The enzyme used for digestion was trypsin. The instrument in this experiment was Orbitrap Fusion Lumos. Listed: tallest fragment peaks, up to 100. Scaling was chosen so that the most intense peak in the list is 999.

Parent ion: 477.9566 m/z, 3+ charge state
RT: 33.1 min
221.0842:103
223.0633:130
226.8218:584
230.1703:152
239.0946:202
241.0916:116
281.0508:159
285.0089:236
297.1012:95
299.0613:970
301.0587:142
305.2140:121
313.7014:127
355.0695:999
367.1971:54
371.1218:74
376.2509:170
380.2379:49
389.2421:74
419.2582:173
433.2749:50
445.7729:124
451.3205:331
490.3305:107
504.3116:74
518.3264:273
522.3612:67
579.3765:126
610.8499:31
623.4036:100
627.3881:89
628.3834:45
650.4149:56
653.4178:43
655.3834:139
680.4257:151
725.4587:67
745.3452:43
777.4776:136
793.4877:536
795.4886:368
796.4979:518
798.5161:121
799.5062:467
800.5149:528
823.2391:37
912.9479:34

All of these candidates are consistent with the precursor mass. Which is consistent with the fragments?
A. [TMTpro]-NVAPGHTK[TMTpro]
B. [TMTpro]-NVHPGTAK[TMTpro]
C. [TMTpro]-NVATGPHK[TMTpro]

[TMTpro]-NVHPGTAK[TMTpro], candidate B. Matched b and y ions: 3 for A, 9 for B and 3 for C.

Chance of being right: 0.99
Assigned peaks: 305.2140 (cleaved tag), 380.2379 (y5-H2O++), 389.2421 (y5++), 419.2582 (b1), 451.3205 (y1), 490.3305 (a2), 518.3264 (b2), 522.3612 (y2), 623.4036 (y3), 627.3881 (a3), 655.3834 (b3), 680.4257 (y4), 777.4776 (y5)